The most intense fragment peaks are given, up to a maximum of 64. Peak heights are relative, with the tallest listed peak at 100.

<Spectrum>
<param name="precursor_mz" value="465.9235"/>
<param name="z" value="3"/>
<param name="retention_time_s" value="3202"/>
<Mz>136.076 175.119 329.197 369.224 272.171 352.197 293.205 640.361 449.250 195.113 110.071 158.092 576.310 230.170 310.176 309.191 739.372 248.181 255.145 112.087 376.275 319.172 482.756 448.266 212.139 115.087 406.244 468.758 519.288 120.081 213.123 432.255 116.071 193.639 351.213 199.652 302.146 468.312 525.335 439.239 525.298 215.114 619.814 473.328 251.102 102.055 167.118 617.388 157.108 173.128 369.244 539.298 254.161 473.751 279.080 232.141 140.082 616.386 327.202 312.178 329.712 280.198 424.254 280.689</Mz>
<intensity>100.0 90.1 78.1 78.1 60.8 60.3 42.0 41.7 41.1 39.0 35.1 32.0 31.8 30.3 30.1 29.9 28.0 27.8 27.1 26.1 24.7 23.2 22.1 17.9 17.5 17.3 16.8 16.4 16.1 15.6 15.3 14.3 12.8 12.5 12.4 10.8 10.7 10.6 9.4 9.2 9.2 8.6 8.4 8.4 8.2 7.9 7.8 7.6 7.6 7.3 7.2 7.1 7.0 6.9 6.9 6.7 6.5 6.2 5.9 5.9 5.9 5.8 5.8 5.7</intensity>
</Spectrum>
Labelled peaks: y1 175.12 | y2 232.14 | y3 319.17 | y4 432.26 | y5 519.29 | y6 576.31 | y7 739.37 | b1^2 193.64 | b4^2 329.20 | b6^2 439.24 | b7^2 482.76 | b8^2 539.30 | y1-H2O 157.11 | y1-NH3 158.09 | y2-NH3 215.11 | y3-NH3 302.15 | b2-NH3 468.31 | b3-NH3 525.34 | b4-NH3 640.36 | b7-H2O^2 473.75 | R-NH3 immonium 112.09 | Y immonium 136.08 | whole tag 230.17
Peptide matches:
* [TMT6plex]-RVGDYGSLSGR	99%
Molecular formula: C56[13C]4H99N18[15N]O19 | Intensity explained: 44% | Cleavages seen: 8 of 10 | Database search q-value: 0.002 | Protein: Cathepsin Z (Ctsz, Q9WUU7) | Protein's organism: Mus musculus | Neutral mass: 1394.749 Da | Cleavage: one end was not made by the enzyme | Order taken from the database: V2-D4

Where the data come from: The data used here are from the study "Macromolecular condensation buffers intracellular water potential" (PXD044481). The biological source of the sample is Mus musculus. Enzymatic digestion was performed using trypsin. Spectra were acquired by HCD fragmentation; the instrument was Q Exactive.